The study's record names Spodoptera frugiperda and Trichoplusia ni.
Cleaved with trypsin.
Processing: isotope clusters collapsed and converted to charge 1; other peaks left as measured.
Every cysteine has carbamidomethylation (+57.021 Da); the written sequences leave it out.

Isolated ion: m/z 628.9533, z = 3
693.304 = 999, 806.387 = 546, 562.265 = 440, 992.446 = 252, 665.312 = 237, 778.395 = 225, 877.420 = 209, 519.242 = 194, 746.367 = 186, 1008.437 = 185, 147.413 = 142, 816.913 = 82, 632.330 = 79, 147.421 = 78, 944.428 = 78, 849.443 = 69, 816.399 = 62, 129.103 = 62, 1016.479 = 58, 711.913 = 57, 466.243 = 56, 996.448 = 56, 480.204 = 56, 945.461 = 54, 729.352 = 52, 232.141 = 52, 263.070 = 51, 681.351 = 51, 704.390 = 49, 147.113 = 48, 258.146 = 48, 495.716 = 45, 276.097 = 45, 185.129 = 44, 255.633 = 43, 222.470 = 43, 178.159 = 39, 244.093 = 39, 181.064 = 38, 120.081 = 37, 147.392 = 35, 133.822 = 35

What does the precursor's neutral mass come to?
(m/z − 1.00728) × 3 = 1883.838 Da.

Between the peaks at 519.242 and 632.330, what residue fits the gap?
Gap: 113.088 | Match: leucine or isoleucine (L/I) | Residue mass: 113.084

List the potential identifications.
RFEEMLADM[Oxidation]NLNEEK (confident)

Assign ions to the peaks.
120.08: imm(F), 129.10: y1-H2O, 147.11: y1, 185.13: internal-LA, 244.09: internal-NE, 258.15: y2-H2O, 263.07: internal-DM[Oxidation], 495.72: y8-H2O 2+, 519.24: y4, 562.27: b4, 632.33: y5, 665.31: a5, 693.30: b5, 729.35: y6-NH3, 746.37: y6, 778.40: a6, 806.39: b6, 877.42: b7, 944.43: y8-CH4SO, 992.45: b8, 1008.44: y8

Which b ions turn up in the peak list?
b4, b5, b6, b7 and b8.

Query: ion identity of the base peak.
The peak at m/z 693.304 is the ion b5, which here means the first 5 residues (RFEEM), charge 1+.

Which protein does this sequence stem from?
Protein diaphanous isoform X2 (LOC118280235, A0A9R0E408, Spodoptera frugiperda), residues 78 to 92 (shared; other genes: 2).